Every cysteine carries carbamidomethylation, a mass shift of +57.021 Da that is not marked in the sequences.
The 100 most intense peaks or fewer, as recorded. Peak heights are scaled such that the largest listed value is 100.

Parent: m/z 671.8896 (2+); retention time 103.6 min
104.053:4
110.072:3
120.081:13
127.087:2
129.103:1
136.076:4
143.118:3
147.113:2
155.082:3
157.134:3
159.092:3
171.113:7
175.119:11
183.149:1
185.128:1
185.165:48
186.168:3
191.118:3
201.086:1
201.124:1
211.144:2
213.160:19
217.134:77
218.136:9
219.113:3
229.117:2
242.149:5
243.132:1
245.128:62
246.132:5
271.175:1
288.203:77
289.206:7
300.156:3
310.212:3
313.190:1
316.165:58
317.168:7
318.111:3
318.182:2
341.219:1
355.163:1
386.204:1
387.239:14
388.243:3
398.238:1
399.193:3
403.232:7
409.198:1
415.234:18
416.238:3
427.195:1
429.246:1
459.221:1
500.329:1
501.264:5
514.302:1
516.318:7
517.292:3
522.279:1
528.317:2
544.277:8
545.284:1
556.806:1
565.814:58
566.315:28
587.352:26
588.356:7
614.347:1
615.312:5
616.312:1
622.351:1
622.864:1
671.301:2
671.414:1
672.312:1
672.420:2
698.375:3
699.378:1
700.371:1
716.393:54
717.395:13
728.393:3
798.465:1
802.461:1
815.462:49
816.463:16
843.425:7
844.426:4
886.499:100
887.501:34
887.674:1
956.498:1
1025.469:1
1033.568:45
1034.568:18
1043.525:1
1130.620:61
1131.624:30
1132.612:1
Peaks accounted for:
immonium F 120.081
AV-CO internal 143.118
AL-CO internal 157.134
AV internal 171.113
y1 175.119
LP-CO internal 183.149
AL internal 185.128
a2 185.165
a2 isotope 186.168
FA-CO internal 191.118
EA internal 201.086
VE-CO internal 201.124
LP internal 211.144
b2 213.160
PF-CO internal 217.134
PF-CO internal isotope 218.136
FA internal 219.113
VE internal 229.117
PF internal 245.128
PF internal isotope 246.132
y2-NH3 271.175
y2 288.203
y2 isotope 289.206
AVE internal 300.156
b3 310.212
PFA internal 316.165
PFA internal isotope 317.168
FAV internal 318.182
y3-NH3 386.204
y3 403.232
PFAV internal 415.234
PFAV internal isotope 416.238
LPFA internal 429.246
y4 516.318
y9 2+ 517.292
b5 528.317
PFAVE internal 544.277
PFAVE internal isotope 545.284
y10-H2O 2+ 556.806
y10 2+ 565.814
y10 2+ isotope 566.315
y5 587.352
y5 isotope 588.356
PFAVEA internal 615.312
PFAVEA internal isotope 616.312
y11 2+ 622.351
y6 716.393
y6 isotope 717.395
y7 815.462
y7 isotope 816.463
y8 886.499
y8 isotope 887.501
y9 1033.568
y9 isotope 1034.568
y10 1130.620
y10 isotope 1131.624
Candidate: VLPFAVEALDLR
Confidence: 99%
Precursor error: -0.7 ppm; Share of listed intensity explained: 91%; Cleavages seen: 11 of 11; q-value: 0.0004; Order not fixed by the main ion series: none

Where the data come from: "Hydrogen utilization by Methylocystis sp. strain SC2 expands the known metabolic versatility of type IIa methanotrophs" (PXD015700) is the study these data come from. The sample was sourced from Methylocystis hydrogenophila. Sample conditions: strain: SC2; material: cells. Digestion protease: trypsin. Which instrument? Q Exactive.